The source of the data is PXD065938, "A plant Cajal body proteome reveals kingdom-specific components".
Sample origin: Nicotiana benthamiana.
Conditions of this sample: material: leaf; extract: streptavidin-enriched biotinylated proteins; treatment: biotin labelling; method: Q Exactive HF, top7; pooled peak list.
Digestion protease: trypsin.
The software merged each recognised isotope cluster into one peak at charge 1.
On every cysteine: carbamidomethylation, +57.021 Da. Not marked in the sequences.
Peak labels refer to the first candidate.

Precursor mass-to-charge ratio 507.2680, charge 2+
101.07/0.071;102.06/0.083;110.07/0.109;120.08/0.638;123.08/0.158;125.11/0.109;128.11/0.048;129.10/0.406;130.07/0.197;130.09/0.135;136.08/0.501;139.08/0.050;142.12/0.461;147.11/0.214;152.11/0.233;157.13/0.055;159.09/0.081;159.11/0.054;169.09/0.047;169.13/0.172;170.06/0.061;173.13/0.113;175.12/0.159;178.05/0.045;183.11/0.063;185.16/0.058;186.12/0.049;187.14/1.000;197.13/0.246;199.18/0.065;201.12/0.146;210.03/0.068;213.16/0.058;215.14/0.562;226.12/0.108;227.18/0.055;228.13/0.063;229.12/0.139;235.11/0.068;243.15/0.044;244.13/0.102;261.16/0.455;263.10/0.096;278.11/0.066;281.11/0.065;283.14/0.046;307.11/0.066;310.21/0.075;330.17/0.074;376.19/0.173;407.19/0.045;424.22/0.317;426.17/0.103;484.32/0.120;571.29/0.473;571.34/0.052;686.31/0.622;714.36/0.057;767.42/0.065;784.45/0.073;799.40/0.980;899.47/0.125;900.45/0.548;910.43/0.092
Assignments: 147.11 (y1 +K) | 261.16 (y2 +N) | 424.22 (y3 +Y) | 571.29 (y4 +F) | 686.31 (y5 +D) | 799.40 (y6 +L) | 900.45 (y7 +T) | 215.14 (b2 +LT) | 129.10 (y1-H2O) | 130.09 (y1-NH3) | 243.15 (y2-H2O) | 244.13 (y2-NH3) | 407.19 (y3-NH3) | 197.13 (b2-H2O) | 310.21 (b3-H2O) | 187.14 (a2) | 201.12 (int. LD-CO) | 229.12 (int. LD) | 235.11 (int. DF-CO) | 263.10 (int. DF) | 278.11 (int. YN) | 330.17 (int. TLD) | 376.19 (int. LDF) | 426.17 (int. DFY) | 120.08 (immonium F) | 136.08 (immonium Y)
Peptide call: LTLDFYNK, probability 0.99
PTMs: none
Molecular formula: C48H72N10O14
Calculated mass: 1012.5229 Da
Neutral mass: 1012.521 Da
Residues whose order the peaks leave open: none